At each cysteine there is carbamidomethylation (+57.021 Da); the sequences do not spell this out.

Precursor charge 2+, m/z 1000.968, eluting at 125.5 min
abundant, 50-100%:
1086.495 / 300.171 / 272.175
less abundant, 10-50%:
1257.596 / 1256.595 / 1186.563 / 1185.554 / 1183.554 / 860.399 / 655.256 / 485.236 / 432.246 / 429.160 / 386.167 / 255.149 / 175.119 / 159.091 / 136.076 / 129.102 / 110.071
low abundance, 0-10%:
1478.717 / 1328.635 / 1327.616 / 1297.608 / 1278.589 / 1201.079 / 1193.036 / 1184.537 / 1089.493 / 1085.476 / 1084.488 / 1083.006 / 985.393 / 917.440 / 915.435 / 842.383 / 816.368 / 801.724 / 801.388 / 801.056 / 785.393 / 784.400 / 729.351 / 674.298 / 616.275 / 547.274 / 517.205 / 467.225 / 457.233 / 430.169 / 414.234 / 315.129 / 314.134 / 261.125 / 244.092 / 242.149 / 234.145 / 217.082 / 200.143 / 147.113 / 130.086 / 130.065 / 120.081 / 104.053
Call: WLMDGAAAVPEPSEDPTSK
Estimated confidence: very strong
PTMs: none
Protein match: Paralemmin-3 (PALM3, A6NDB9)
Protein positions: 50-68
Ion assignments: y10 1086.495, b2 300.171, a2 272.175, y4 432.246, y8 860.399, y11 13C 1186.563, y11 1185.554, internal PEPSED 655.256, internal PSED 429.160, immonium W 159.091, y1-H2O 129.102, y12 13C 1257.596, y12 1256.595, y5 547.274, y1 147.113, internal DGA 244.092, internal DGAA 315.129, y2 234.145, y13 1327.616, internal SE 217.082, y4-H2O 414.234, b9 915.435, y1-NH3 130.086, internal AAV 242.149, b6 674.298, y8-H2O 842.383, immonium M 104.053, b8 816.368, internal EPS 314.134

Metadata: Organism(s): Homo sapiens. Sample details: method: Q Exactive, LC-MS/MS. Cleavage enzyme: trypsin. Fragmentation mode: HCD.